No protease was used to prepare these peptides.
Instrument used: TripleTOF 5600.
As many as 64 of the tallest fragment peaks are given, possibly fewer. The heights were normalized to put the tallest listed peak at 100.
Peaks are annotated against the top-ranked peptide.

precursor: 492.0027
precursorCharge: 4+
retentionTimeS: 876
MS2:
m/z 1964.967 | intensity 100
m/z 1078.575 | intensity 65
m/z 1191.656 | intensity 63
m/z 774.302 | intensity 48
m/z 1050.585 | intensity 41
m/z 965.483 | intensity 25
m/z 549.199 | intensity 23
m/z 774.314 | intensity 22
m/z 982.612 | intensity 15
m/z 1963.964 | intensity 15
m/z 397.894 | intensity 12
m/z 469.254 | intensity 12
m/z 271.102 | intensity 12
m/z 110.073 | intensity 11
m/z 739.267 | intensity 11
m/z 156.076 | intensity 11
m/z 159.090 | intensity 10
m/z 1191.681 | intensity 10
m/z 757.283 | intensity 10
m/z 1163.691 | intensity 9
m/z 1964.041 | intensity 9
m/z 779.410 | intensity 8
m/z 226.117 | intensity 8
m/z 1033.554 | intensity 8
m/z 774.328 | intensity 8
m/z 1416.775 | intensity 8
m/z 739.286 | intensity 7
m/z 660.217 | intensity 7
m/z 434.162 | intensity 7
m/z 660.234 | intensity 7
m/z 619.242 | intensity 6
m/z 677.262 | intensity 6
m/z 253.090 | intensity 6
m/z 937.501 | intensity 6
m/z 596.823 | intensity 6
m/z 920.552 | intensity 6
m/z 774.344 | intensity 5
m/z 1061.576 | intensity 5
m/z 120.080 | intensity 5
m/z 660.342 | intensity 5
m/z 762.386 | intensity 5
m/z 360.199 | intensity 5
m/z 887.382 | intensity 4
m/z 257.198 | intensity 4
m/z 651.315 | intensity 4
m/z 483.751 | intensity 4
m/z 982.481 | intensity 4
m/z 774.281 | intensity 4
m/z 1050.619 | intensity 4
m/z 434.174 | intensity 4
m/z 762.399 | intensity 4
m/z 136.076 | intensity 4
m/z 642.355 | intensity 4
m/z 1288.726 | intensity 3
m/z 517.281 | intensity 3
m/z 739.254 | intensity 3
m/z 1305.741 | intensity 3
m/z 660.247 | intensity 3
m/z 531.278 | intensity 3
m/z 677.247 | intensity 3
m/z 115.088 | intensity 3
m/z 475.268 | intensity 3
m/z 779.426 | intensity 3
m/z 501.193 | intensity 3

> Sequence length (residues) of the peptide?
15 residues long.

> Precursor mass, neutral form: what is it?
(m/z − 1.00728) × 4 = 1963.982 Da.

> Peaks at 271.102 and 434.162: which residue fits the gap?
Peak-to-peak difference 163.060; matches tyrosine (Y), residue mass 163.063.

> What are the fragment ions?
110.073: imm. H; 136.076: imm. Y; 156.076: y1; 159.090: imm. W; 226.117: b2-H2O; 253.090: y2-H2O; 271.102: y2; 360.199: b8 3+; 397.894: b9 3+; 434.162: y3; 531.278: b8-NH3 2+; 549.199: y4; 619.242: int. PQDYD; 642.355: b5; 660.234: y5-NH3; 677.247: y5; 757.283: y6-NH3; 762.386: b6-NH3; 774.302: y6; 779.410: b6; 887.382: y7; 937.501: a7; 965.483: b7; 982.481: y8-H2O; 1050.585: a8; 1078.575: b8; 1191.656: b9; 1288.726: b10; 1416.775: b11; 1964.967: parent

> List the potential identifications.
{"KDEIRHWILPQDYDH": "99%"}

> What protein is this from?
Reticulocalbin-1 (RCN1, Q15293), residues 266 to 280.

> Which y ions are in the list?
y1, y2, y3, y4, y5, y6 and y7.

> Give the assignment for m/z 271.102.
That's y2 at m/z 271.102, in other words the last 2 residues (DH), charge 1+.

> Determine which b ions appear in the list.
b5, b6, b7, b8, b9, b10 and b11.